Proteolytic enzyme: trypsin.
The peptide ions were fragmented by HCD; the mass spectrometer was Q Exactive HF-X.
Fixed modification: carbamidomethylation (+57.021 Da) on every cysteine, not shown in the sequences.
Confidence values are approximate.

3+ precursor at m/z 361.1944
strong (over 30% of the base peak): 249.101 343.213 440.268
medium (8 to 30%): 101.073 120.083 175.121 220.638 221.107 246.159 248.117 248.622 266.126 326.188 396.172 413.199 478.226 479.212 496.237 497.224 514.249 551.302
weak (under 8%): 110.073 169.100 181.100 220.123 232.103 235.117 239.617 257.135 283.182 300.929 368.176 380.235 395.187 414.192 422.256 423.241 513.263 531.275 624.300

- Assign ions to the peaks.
  440.27 y4, 343.21 y3, 249.10 b2-NH3, 220.64 y4^2+, 175.12 y1, 101.07 a1, 248.12 b2-H2O, 514.25 b4, 496.24 b4-H2O, 396.17 b3-NH3, 413.20 b3, 497.22 b4-NH3, 266.13 b2, 551.30 y5-NH3, 120.08 imm(F), 246.16 y2, 248.62 b4-H2O^2+, 326.19 y3-NH3, 423.24 y4-NH3, 624.30 b5-H2O, 395.19 b3-H2O, 422.26 y4-H2O, 110.07 imm(H), 169.10 internal PA

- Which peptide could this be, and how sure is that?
  - QHFTQPPAR [99%]

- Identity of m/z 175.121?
  Ion y1 is the peak at m/z 175.121: the last residue (R), charge 1+.

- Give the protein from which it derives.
  DNA topoisomerase 1 (topA, A0AAW8RFP7, Carnobacterium divergens), residues 452 to 460 (not unique: other genes encoding it, 1).

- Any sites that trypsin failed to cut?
  No missed cleavages.

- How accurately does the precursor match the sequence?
  Computed m/z 361.1894, giving +13.7 ppm error.